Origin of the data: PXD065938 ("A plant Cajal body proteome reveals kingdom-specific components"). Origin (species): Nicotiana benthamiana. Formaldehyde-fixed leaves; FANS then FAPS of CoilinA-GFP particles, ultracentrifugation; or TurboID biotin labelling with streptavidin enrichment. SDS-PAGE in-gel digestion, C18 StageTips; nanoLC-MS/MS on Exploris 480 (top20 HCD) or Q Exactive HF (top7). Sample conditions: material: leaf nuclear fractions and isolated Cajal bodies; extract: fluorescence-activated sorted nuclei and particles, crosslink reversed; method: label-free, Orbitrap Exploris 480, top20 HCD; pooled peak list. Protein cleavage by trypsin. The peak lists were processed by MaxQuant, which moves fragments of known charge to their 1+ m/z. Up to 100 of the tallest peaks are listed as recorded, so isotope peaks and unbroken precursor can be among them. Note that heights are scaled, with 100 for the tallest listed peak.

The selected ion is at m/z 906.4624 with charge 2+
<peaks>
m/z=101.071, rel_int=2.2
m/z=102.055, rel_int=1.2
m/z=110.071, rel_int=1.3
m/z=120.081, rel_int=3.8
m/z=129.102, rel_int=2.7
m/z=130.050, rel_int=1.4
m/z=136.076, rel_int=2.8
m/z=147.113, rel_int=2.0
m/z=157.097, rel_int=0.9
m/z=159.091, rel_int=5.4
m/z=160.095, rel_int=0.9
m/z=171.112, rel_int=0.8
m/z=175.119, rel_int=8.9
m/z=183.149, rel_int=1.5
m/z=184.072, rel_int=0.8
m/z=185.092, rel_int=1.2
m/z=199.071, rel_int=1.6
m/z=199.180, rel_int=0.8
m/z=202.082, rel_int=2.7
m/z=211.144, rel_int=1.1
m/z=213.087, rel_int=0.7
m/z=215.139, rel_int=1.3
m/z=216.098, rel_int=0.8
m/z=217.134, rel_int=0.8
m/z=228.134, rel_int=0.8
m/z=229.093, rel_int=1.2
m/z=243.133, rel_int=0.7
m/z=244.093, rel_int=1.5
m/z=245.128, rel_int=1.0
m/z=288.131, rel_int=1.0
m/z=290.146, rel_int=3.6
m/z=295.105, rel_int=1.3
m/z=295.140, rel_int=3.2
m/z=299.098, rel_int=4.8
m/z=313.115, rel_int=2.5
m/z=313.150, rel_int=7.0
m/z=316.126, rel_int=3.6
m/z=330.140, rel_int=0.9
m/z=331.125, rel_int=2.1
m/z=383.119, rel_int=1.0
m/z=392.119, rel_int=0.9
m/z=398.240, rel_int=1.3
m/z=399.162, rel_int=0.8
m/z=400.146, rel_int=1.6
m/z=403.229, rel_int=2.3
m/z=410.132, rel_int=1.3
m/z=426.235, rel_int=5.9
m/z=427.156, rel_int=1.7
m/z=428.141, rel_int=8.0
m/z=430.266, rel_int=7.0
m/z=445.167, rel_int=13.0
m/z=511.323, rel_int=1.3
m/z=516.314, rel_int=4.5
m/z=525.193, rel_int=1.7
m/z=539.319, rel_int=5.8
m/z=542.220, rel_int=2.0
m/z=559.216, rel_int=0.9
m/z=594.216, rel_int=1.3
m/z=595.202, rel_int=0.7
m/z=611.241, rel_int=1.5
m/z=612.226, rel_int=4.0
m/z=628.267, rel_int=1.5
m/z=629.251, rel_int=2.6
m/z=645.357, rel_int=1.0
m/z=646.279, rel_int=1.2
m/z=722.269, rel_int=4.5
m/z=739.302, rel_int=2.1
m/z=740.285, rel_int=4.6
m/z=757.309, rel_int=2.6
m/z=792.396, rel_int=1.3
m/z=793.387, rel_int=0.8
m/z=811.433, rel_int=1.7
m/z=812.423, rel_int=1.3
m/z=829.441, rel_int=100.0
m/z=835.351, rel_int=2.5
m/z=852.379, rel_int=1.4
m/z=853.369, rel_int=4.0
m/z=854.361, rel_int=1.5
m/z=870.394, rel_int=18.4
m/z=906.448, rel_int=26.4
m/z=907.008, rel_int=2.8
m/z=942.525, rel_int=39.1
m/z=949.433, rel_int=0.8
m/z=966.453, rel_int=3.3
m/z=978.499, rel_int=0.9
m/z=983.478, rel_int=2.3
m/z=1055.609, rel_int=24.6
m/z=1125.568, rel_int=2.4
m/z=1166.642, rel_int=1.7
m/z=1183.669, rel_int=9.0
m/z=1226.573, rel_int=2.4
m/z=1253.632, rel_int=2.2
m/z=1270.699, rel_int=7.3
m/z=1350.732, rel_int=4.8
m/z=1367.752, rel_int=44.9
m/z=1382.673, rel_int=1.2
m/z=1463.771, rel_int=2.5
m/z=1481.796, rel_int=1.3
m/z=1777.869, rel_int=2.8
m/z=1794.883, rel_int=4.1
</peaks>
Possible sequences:
1) (ac)-SSNNPSQLLPSELIDR [firm]
Molecular formula: C76H126N22O29 | Bond coverage: 13 of 15 | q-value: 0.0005
Peaks accounted for:
829.441	y(7)
1367.752	y(12)
942.525	y(8)
1055.609	y(9)
870.394	b(8)
445.167	b(4)
1183.669	y(10)
175.119	y(1)
428.141	b(4)-NH3
1270.699	y(11)
313.150	int PSQ
426.235	int PSQL
539.319	int PSQLL
1350.732	y(12)-NH3
740.285	b(7)-NH3
516.314	y(4)
853.369	b(8)-NH3
612.226	b(6)-NH3
290.146	y(2)
316.126	int SNN
966.453	b(9)-NH3
295.140	int PSQ-H2O
202.082	int SN
629.251	b(6)
757.309	b(7)
313.115	b(3)-H2O
1463.771	y(13)-H2O
403.229	y(3)
983.478	b(9)
101.071	imm Q
331.125	b(3)
739.302	b(7)-H2O
542.220	b(5)
427.156	b(4)-H2O
525.193	b(5)-NH3
811.433	y(7)-H2O
1166.642	y(10)-NH3
199.071	b(2)-H2O
183.149	int LP-CO
611.241	b(6)-H2O
130.050	b(1)
852.379	b(8)-H2O
1481.796	y(13)
215.139	int EL-CO
102.055	a(1)
185.092	int PS
229.093	int NN
211.144	int LP
645.357	y(5)
157.097	int PS-CO
216.098	int SQ
184.072	int SN-H2O
243.133	int EL